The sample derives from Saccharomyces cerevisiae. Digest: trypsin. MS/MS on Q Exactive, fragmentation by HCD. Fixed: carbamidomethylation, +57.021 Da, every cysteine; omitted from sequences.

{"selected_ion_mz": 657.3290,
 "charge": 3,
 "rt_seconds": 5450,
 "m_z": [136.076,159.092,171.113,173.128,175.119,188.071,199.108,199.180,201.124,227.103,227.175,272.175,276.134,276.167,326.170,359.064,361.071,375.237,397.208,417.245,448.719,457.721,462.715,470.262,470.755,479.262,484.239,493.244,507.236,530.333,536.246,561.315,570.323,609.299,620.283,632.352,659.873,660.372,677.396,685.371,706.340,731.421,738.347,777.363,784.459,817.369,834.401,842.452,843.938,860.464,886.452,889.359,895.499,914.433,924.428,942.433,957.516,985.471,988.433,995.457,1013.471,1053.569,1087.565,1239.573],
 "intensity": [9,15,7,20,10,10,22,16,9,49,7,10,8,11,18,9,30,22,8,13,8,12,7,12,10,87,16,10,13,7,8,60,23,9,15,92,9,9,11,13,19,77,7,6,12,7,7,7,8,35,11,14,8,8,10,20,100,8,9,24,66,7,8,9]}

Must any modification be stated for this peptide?
No, nothing to report.

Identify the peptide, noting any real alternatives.
#1 EKDHVEGFAPEVAWVTR	0.99

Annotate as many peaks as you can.
159.092 (imm(W)), 171.113 (int. VA), 173.128 (int. VT-CO), 175.119 (y1), 199.108 (int. PE-CO), 201.124 (int. VT), 227.103 (int. PE), 276.134 (int. GFA), 276.167 (y2), 326.170 (int. PEV), 375.237 (y3), 397.208 (int. APEV), 462.715 (b8-H2O 2+), 479.262 (y8 2+), 507.236 (b9 2+), 561.315 (y4), 609.299 (b5), 620.283 (b11 2+), 632.352 (y5), 731.421 (y6), 738.347 (b6), 842.452 (y7-H2O), 860.464 (y7), 914.433 (a8), 924.428 (b8-H2O), 942.433 (b8), 957.516 (y8), 985.471 (a9), 995.457 (b9-H2O), 1013.471 (b9), 1239.573 (b11)

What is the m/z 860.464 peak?
Peak at m/z 860.464, assigned y7: the last 7 residues (EVAWVTR), charge 1+.